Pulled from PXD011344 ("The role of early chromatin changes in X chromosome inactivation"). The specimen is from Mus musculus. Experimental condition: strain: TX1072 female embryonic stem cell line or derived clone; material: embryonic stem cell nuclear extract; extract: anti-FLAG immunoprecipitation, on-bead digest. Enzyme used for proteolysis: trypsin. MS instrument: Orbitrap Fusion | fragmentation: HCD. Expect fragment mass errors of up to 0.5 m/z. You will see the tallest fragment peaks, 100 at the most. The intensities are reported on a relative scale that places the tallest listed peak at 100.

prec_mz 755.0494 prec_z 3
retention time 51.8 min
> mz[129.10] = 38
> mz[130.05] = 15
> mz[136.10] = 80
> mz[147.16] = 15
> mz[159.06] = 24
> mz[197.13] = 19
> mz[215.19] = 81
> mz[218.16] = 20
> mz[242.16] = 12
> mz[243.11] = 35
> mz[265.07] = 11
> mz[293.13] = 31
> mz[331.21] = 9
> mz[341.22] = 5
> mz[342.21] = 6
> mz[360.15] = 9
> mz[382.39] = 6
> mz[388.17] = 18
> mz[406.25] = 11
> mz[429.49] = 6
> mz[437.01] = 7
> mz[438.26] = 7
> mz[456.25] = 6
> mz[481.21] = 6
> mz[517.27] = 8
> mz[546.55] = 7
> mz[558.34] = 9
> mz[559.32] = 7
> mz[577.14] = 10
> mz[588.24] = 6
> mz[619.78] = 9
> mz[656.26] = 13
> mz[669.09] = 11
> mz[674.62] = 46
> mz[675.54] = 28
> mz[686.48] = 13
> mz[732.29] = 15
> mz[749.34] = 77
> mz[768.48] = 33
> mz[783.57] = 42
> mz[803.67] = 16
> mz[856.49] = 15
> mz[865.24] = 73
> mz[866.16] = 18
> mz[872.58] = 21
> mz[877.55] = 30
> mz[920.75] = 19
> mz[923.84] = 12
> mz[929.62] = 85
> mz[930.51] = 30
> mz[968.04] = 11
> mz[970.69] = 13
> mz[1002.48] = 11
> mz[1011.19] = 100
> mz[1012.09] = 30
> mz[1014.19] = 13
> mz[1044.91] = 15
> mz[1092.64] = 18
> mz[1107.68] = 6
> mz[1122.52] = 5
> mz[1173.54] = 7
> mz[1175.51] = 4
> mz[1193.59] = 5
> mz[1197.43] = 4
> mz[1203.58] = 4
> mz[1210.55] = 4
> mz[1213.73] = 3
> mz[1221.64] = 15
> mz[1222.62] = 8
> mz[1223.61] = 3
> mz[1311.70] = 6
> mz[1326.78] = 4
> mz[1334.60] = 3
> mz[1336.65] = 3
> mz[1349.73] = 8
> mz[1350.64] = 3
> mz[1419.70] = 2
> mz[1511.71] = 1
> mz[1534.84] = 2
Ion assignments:
mz,ion
129.10,y1-H2O
136.10,imm Y
147.16,y1
215.19,a2
218.16,y2
243.11,b2
331.21,y3
388.17,b3-H2O
406.25,b3
437.01,y8++
517.27,b4-H2O
558.34,y5
577.14,y15+++ or b9-H2O++
674.62,y17+++
686.48,y6
732.29,y13++ or b12++
749.34,prec-H2O+++
783.57,y14++
865.24,y15++
872.58,y8
929.62,y16++
1002.48,y17-NH3++ or y17-H2O++
1011.19,y17++
1092.64,y10
1203.58,y11-H2O
1210.55,b10-H2O
1221.64,y11
1222.62,y11 M+1
1349.73,y12
1350.64,y12 M+1
Putative IDs:
- ELYEYCIKEGYADKNLIAK - 99%
Molecular formula: C103H159N23O32S
Error: +0.9 ppm
Intensity explained: 61%
Backbone bonds with an ion: 13 of 18
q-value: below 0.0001
Source protein: Protein BUD31 homolog (Bud31, Q6PGH1)
Position in protein: 73-91
Order not shown by the fragments: E1-L2, C6-I7, G10-Y11, A12-D13, N15-L16